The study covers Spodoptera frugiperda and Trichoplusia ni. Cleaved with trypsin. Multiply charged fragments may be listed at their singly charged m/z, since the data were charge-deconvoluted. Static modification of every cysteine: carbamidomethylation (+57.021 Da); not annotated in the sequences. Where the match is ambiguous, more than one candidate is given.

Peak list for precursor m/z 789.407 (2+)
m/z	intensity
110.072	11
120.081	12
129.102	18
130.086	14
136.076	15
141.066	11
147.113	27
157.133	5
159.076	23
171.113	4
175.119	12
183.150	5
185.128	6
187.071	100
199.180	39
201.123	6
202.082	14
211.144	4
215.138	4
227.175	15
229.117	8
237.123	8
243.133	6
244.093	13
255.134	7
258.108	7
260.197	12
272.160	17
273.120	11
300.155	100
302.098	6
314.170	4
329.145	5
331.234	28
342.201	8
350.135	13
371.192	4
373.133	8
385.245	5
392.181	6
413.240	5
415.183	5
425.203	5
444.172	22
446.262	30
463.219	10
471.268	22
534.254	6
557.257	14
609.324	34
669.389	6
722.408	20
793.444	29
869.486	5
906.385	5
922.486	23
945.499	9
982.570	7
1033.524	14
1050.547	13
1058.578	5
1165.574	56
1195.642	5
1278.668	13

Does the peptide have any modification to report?
No, nothing to report.

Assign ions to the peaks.
129.102,y1-H2O
130.086,y1-NH3
136.076,imm. Y
147.113,y1
157.133,AL-CO internal
159.076,a2
185.128,AL internal
187.071,b2
199.180,LI-CO internal
201.123,ID-CO internal
215.138,EL-CO internal
227.175,LI internal
229.117,ID internal
243.133,EL internal
244.093,DQ internal
258.108,QE internal
260.197,y2
272.160,a3
300.155,b3
314.170,EAL internal
329.145,QEA internal
331.234,y3
342.201,LID internal
350.135,YDA internal
373.133,DQE internal
385.245,a4
392.181,LYD internal
413.240,b4
444.172,DQEA internal
446.262,y4
463.219,ALYD internal
609.324,y5
722.408,y6
793.444,y7
922.486,y8
1033.524,y9-NH3
1050.547,y9
1165.574,y10
1278.668,y11

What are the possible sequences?
GELIDQEALYDALK (confidence 0.99)

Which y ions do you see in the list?
y1, y2, y3, y4, y5, y6, y7, y8, y9, y10 and y11.